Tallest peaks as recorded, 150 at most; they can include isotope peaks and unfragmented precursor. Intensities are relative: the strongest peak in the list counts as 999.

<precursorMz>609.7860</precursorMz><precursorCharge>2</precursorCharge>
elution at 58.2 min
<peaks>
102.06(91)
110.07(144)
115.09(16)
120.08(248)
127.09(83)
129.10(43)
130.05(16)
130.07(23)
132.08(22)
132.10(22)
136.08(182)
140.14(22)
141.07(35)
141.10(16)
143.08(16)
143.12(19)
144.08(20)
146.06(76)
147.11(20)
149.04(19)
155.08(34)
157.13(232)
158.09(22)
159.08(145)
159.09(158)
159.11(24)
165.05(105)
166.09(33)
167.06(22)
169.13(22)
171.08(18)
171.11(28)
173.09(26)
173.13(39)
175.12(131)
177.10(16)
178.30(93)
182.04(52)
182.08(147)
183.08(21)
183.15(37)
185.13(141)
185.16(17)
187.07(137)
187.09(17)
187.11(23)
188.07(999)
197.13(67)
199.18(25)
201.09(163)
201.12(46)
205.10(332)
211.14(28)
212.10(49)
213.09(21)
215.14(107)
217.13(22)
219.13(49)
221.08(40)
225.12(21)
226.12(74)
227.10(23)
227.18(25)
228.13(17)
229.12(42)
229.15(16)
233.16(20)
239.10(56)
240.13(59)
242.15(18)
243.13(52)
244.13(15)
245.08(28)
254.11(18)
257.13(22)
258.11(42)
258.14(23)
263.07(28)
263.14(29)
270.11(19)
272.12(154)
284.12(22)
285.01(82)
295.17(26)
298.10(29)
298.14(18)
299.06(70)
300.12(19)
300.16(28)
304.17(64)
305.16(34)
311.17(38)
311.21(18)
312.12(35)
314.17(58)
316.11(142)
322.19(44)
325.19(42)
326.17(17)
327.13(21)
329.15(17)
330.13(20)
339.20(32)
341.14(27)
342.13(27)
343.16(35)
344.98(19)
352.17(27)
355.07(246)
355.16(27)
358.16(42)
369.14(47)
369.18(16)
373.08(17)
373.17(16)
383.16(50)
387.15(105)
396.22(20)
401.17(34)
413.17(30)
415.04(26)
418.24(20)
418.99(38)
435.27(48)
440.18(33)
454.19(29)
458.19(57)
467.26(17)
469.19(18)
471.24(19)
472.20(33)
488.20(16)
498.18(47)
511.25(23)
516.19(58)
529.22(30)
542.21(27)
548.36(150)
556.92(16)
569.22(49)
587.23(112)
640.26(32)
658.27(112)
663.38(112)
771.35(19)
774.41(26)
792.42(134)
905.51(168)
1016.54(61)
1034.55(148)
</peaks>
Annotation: 102.06 Imm-E, 159.08 a2, 159.09 Imm-W, 187.07 b2, 187.09 y1-H2O, 205.10 y1, 298.10 b3-H2O, 304.17 y2, 316.11 b3, 369.14 b4-H2O, 387.15 b4, 488.20 a5, 498.18 b5-H2O, 516.19 b5, 569.22 b6-H2O, 587.23 b6, 640.26 b7-H2O, 658.27 b7, 771.35 b8
Match: DAEAEAALGSVW
Confidence in the match: 99%
Elemental formula: C53H79N13O20
Calculated monoisotopic mass: 1217.5564 Da
Precursor mass error: +0.8 ppm
Backbone bonds with an ion: 9 of 11
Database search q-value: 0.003
Protein's organism: Scylla paramamosain
Observed mass: 1217.557 Da
Termini: one end was not made by the enzyme
Order not fixed by the main ion series: D1-A2, G9-S10

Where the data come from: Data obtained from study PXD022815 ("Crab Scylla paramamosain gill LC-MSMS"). The sample was prepared from Scylla paramamosain. Enzyme: trypsin. Spectra were acquired by HCD fragmentation; the instrument was Orbitrap Fusion Lumos.